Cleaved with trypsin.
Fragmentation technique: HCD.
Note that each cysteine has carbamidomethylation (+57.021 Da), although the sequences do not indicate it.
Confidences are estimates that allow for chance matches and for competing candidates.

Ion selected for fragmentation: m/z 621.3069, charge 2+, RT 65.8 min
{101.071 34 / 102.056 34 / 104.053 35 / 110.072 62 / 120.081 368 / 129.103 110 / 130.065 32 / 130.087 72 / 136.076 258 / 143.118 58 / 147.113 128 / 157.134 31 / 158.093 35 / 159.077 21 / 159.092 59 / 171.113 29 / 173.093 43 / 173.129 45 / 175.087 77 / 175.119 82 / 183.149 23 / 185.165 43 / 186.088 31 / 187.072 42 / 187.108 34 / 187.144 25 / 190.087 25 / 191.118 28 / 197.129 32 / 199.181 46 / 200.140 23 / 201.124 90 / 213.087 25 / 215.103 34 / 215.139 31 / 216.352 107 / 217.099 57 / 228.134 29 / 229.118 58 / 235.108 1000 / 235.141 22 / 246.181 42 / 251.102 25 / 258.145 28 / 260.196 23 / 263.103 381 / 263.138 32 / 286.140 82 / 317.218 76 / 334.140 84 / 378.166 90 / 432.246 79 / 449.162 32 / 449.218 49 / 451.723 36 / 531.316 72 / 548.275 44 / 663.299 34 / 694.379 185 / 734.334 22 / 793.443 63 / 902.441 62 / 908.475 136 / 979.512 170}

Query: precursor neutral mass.
1240.599 Da, obtained as 2 × (m/z − 1.00728).

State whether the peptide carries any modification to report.
Yes, it is modified: deamidation on N4.

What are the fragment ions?
147.113: y1
246.181: y2
317.218: y3
432.246: y4
531.316: y5
694.379: y6
793.443: y7
908.475: y8
979.512: y9
263.103: b2
334.140: b3
449.162: b4
129.103: y1-H2O
130.087: y1-NH3
235.108: a2
143.118: int AV-CO
159.077: int AN(+0.98)-CO
171.113: int AV
187.072: int AN(+0.98)
187.108: int N(+0.98)V-CO
215.103: int N(+0.98)V
263.138: int VY
286.140: int AN(+0.98)V
378.166: int N(+0.98)VY
120.081: immonium F
136.076: immonium Y

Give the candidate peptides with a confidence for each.
DFAN(+0.98)VYVDAVK - 0.99

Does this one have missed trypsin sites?
Count: 0.

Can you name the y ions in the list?
y1, y2, y3, y4, y5, y6, y7, y8 and y9.

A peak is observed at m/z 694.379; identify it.
m/z: 694.379 | Ion: y6 | Description: the last 6 residues (YVDAVK), charge 1+